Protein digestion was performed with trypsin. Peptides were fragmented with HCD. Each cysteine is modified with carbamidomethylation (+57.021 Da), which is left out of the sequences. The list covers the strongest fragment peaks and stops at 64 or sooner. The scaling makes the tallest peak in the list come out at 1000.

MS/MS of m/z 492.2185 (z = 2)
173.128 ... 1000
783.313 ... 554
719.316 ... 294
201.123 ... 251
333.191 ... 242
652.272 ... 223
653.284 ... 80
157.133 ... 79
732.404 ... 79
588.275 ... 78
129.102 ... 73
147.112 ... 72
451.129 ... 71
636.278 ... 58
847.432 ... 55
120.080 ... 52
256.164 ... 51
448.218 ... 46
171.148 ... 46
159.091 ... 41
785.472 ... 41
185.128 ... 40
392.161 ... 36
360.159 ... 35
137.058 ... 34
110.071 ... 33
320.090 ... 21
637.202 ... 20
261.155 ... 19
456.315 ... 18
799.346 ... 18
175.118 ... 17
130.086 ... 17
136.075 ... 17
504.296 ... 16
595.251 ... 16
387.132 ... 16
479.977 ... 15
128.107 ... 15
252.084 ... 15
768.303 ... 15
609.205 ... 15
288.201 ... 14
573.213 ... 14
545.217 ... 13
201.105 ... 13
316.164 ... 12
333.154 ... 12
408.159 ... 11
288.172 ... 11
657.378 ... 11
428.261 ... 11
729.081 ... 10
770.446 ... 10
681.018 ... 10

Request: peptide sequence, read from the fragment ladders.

Charge 2+ and m/z 492.2185 put the neutral mass of the precursor at 982.422 Da.

y ladder from the C-terminus, baseline water + proton = 19.018:
y1 147.112: +128.094 = K
y2 333.191: +186.079 = W
y3 448.218: +115.027 = D
y4 595.251: +147.033 = M(+15.99)
y5 652.272: +57.021 = G
y6 783.313: +131.041 = M
From the final y ion to the full peptide (MH+): 200.12 = a gap that may be L/I + S, or T + V (this step gives no order)

Result: (200.12 Da)MGM[Oxidation]DWK, incomplete where a mass is shown.

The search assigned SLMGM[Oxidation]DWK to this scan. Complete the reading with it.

200.12: SL, 200.116 by calculation
Whole peptide: calculated 982.425 Da, measured 982.422.

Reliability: 0.95
Fragment assignments:
- 173.128: a2
- 783.313: y6
- 719.316: y6-CH4SO
- 201.123: b2
- 333.191: y2
- 652.272: y5
- 588.275: y5-CH4SO
- 129.102: y1-H2O
- 147.112: y1
- 451.129: int MGM[Oxidation]D
- 448.218: y3
- 159.091: Imm-W
- 392.161: y6(2+)
- 360.159: y6-CH4SO(2+)
- 320.090: int GM[Oxidation]D
- 130.086: y1-NH3
- 595.251: y4
- 316.164: y2-NH3